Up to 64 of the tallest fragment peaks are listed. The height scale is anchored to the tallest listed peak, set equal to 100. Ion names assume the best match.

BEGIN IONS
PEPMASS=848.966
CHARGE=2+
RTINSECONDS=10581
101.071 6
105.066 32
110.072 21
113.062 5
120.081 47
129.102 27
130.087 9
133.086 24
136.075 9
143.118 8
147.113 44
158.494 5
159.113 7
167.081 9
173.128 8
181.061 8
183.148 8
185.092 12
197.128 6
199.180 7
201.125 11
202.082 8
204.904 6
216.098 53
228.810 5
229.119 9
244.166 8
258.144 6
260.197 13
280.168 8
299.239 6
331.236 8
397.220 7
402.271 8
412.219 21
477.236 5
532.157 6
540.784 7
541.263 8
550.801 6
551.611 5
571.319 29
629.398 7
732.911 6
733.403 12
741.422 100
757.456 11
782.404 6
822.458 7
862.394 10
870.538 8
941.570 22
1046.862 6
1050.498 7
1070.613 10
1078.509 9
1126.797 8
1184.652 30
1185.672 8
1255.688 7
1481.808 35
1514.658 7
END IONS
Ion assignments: y1 +K at 147.11, y2 +I at 260.20, y3 +A at 331.24, y4 +A at 402.27, y6 +NL at 629.40, y7 +Q at 757.46, y8 +I at 870.54, y9 +A at 941.57, y10 +E at 1070.61, y11 +N at 1184.65, y14 +PSL at 1481.81, y14^2+ at 741.42, b2 +SQ at 216.10, y1-H2O at 129.10, y1-NH3 at 130.09, y14-NH3^2+ at 732.91, internal PS-H2O at 167.08, internal SL-CO at 173.13, internal PS at 185.09, internal SL at 201.13, internal PSLN at 412.22, internal PSLNE at 541.26, Imm-Q at 101.07
Peptide matches:
  SQPSLNEAIQNLAAIK [0.99]
Chemical formula: C73H125N21O25; Calculated mass: 1695.9155 Da; Explained intensity: 54%; Organism: Homo sapiens; Residues whose order the peaks leave open: S1-Q2, P3-L5, N11-L12

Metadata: The sample material stems from Homo sapiens. Experimental condition: method: Q Exactive, LC-MS/MS. Precursors were fragmented using HCD.